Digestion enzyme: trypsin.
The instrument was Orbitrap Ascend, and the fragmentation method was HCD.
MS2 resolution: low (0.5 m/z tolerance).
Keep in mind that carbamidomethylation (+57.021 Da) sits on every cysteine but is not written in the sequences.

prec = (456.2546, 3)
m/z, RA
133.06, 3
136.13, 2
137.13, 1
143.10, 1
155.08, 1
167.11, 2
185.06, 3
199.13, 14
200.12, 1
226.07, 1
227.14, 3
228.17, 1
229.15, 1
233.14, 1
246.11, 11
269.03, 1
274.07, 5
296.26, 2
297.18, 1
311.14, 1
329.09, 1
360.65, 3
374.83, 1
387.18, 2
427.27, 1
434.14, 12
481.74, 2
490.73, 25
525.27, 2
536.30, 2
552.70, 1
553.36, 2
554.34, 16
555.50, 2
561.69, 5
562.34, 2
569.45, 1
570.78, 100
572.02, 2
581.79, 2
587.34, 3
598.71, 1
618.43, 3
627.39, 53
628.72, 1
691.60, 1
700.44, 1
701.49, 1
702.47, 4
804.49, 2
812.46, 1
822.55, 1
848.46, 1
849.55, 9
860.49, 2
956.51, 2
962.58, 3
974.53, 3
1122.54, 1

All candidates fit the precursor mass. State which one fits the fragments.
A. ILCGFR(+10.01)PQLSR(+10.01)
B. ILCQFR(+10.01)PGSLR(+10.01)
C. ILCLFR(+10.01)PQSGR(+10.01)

C (ILCLFR(+10.01)PQSGR(+10.01)). The matched b and y ions number 8 for A, 6 for B and 11 for C.

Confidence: 99%
Interpreted peaks:
y1+	185.06
y5+	554.34
y6++	360.65
y7++	434.14
y8++	490.73
y9++	570.78
y10++	627.39
b2+	227.14
b3+	387.18
y1-H2O+	167.11
y5-H2O+	536.30
y6-H2O+	702.47
y7-H2O+	849.55
y8-H2O+	962.58
y9-H2O++	561.69
y10-H2O++	618.43
a2+	199.13
y5+ isotope	555.50